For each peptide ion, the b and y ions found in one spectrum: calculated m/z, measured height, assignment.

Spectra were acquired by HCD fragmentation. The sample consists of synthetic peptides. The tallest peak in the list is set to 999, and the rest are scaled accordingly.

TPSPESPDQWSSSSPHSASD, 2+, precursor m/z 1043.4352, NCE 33
199.11 809 b2
221.08 80 y2
286.14 390 b3
379.15 40 y4
512.24 230 b5
516.20 290 y5
599.27 220 b6
613.26 999 y6
700.29 130 y7
744.31 70 y14++
787.32 150 y8
787.82 90 y15++
811.35 120 b8
854.37 130 b16++
874.35 210 y9
897.88 80 b17++
900.87 350 y17++
933.40 40 b18++
939.41 100 b9
944.39 120 y18++
961.39 420 y10
976.92 50 b19++
992.91 90 y19++
1125.48 90 b10
1147.47 280 y11
1275.52 120 y12
1390.55 90 y13
1473.61 40 b14
1487.60 410 y14
1574.64 180 y15
1703.68 50 y16
1800.73 70 y17
1887.76 30 y18

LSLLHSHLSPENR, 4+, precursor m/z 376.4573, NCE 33
175.12 338 y1
201.12 354 b2
258.13 403 y4++
289.16 580 y2
301.65 16 y5++
314.21 16 b3
394.72 145 b7++
418.20 354 y3
426.72 81 y7++
451.27 113 b8++
470.24 64 y8++
515.26 999 y4
538.77 113 y9++
543.31 16 b10++
595.31 81 y10++
602.29 451 y5
651.38 16 b6
715.37 210 y6
788.44 48 b7
852.43 129 y7
939.46 161 y8

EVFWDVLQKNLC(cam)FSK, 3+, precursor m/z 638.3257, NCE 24
147.11 20 y1
229.12 200 b2
234.14 30 y2
376.19 30 b3
381.21 20 y3
448.74 60 y7++
512.77 50 y8++
541.24 80 y4
569.31 160 y9++
618.84 200 y10++
654.33 30 y5
676.36 999 y11++
768.37 50 y6
769.40 959 y12++
842.93 969 y13++
892.46 20 y14++
896.47 30 y7
1024.52 20 y8

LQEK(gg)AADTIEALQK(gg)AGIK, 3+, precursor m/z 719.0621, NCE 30
147.11 340 y1
242.15 739 b2
260.20 100 y2
317.22 340 y3
371.19 220 b3
379.73 80 y6++
388.26 549 y4
435.72 50 b7++
436.27 180 y7++
471.79 140 y8++
486.24 340 b8++
536.31 90 y9++
542.79 50 b9++
592.85 90 y10++
607.31 220 b10++
613.33 150 b4
630.39 689 y5
642.83 190 b11++
684.37 170 b5
755.40 180 b6
758.45 939 y6
870.43 170 b7
871.54 819 y7
884.47 80 b14++
893.00 150 y15++
942.57 909 y8
948.49 190 b16++
957.52 270 y16++
971.48 500 b8
1021.55 50 y17++
1071.62 999 y9
1084.56 150 b9
1184.70 140 y10
1213.61 50 b10
1284.64 110 b11
1397.73 50 b12
1400.77 50 y12
1471.81 60 y13

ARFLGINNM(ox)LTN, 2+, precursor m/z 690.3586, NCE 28
133.06 310 y1
228.15 70 b2
234.11 719 y2
347.19 100 y3
375.21 50 b3
443.75 330 b8++
488.30 330 b4
494.23 30 y4
517.27 999 b9++
545.32 100 b5
573.81 90 b10++
608.27 30 y5
624.33 450 b11++
658.40 579 b6
722.31 60 y6
772.45 280 b7
886.49 320 b8
892.42 40 y8
1033.52 480 b9
1146.61 480 b10
1247.66 60 b11

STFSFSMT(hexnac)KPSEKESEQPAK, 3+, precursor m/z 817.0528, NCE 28
147.11 140 y1
189.09 529 b2
315.20 919 y3
336.16 150 b3
423.19 330 b4
443.26 160 y4
615.30 210 y11++
657.29 60 b6
659.34 170 y6
679.35 170 y12++
788.38 180 y7
896.94 110 y14++
916.47 140 y8
940.45 460 y15++
1013.99 190 y16++
1057.50 250 y17++
1131.04 120 y18++
1132.55 100 y10
1229.60 999 y11
1357.70 110 y12

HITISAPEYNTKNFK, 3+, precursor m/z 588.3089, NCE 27
147.11 90 y1
251.15 659 b2
294.18 30 y2
352.20 60 b3
360.71 80 b7++
408.22 80 y3
425.23 30 b8++
457.74 330 y7++
465.28 70 b4
536.32 80 y4
552.31 110 b5
570.79 869 y9++
606.31 120 y10++
623.35 460 b6
637.37 120 y5
649.82 170 y11++
706.36 120 y12++
735.37 30 b13++
751.41 260 y6
756.89 999 y13++
813.43 250 y14++
849.45 290 b8
914.47 300 y7
1043.52 100 y8
1140.57 350 y9
1298.64 90 y11

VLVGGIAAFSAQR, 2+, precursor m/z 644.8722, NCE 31
213.16 979 b2
312.23 80 b3
369.25 40 b4
426.27 10 b5
538.80 90 y11++
595.34 20 y12++
679.35 20 y6
863.47 120 y8
920.49 240 y9
977.52 999 y10
1076.58 549 y11
1189.67 20 y12

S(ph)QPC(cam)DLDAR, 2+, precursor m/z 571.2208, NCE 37
175.12 130 y1
246.16 909 y2
296.06 20 b2
361.18 70 y3
375.17 20 y6++
423.69 330 y7++
474.27 180 y4
589.29 250 y5
749.32 509 y6
846.38 999 y7

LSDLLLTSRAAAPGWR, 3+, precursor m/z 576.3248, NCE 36
175.12 190 y1
201.12 220 b2
258.14 30 y4++
316.15 410 b3
418.22 20 y3
429.23 100 b4
486.26 80 y9++
515.27 160 y4
536.79 210 y10++
542.32 20 b5
586.31 80 y5
593.33 629 y11++
649.87 679 y12++
657.35 80 y6
706.41 589 y13++
728.38 150 y7
763.93 789 y14++
807.44 999 y15++
843.48 50 b8